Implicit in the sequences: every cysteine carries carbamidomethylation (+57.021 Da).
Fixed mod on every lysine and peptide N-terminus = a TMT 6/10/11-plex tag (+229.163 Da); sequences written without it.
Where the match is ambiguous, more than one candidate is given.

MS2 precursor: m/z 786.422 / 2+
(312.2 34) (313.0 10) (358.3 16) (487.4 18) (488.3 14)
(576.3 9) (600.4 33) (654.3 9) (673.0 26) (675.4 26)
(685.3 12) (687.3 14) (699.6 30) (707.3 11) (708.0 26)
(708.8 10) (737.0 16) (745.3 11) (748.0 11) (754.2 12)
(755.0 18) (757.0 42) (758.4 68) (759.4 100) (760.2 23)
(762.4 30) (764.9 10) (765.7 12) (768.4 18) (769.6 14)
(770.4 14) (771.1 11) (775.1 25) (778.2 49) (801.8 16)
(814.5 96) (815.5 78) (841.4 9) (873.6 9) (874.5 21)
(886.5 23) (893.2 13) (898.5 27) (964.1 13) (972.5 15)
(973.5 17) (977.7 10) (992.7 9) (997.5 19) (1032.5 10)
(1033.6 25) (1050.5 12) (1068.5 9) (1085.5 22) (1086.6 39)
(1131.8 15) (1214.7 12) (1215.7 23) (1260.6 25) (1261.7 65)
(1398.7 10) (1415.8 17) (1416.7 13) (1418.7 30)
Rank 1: QELVDAFVEHR (99%)
Molecular formula: C67[13C]4H111N18[15N]O21 | Explained intensity: 27% | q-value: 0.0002 | Protein match: Clustered mitochondria protein homolog (CLUH, O75153) | Protein's organism: Homo sapiens | Observed mass: 1570.829 Da
Marked peaks:
mz,ion
312.2,y2
687.3,y5
758.4,y6
873.6,y7
972.5,y8
1085.5,y9
1214.7,y10
358.3,b1
487.4,b2
600.4,b3
814.5,b5
1032.5,b7
1260.6,b9
699.6,b10^2 or b4

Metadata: In terms of species, the sample is from Homo sapiens. Sample details: fraction: 2. The digestion used trypsin. Mass spectrometer Orbitrap Fusion Lumos, fragmentation CID. Fragment m/z values are accurate only to about 0.5.